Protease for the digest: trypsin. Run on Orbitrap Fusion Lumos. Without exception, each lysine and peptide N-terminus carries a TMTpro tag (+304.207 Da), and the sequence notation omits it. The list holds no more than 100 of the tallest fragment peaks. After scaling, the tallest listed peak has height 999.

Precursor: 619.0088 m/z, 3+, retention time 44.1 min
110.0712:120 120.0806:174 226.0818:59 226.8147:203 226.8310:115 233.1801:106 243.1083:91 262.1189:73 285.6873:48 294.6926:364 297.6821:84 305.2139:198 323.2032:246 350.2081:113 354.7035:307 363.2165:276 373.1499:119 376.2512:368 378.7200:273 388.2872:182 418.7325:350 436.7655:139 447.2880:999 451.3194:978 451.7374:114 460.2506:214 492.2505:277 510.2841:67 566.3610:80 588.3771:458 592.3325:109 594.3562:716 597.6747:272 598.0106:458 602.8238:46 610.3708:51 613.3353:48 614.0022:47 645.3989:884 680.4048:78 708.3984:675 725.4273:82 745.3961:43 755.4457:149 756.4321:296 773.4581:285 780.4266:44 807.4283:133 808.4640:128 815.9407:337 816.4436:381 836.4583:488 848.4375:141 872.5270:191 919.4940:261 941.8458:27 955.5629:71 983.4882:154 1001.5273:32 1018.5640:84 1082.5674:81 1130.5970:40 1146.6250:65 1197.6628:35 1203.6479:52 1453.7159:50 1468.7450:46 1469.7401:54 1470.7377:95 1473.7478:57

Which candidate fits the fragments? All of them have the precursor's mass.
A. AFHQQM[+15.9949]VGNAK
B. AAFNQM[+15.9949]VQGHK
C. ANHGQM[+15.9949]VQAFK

Choose B, AAFNQM[+15.9949]VQGHK.

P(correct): 0.99
Fragment annotation: b2 (447.2880); y1 (451.3194); y3 (645.3989); b3 (594.3562); b4 (708.3984); b5 (836.4583); y2 (588.3771); prec-CH4SO 3+ isotope (598.0106); b1 (376.2512); y2 2+ (294.6926); y4-NH3 (756.4321); y4 (773.4581); y4-NH3 2+ (378.7200); prec-CH4SO 3+ (597.6747); b6-CH4SO (919.4940); y3 2+ (323.2032); tag ion (305.2139); y5 (872.5270); immonium F (120.0806); b6 (983.4882); y4-H2O (755.4457); y5 2+ (436.7655); a5 (808.4640); immonium H (110.0712); int. NQ (243.1083); b7-CH4SO (1018.5640); b7 (1082.5674); a3 (566.3610); a4 (680.4048); int. FN (262.1189); y6-CH4SO (955.5629); y6 2+ (510.2841); b8-CH4SO (1146.6250); b9-CH4SO (1203.6479); prec-NH3 3+ (613.3353); y7-NH3 (1130.5970); y8-CH4SO (1197.6628)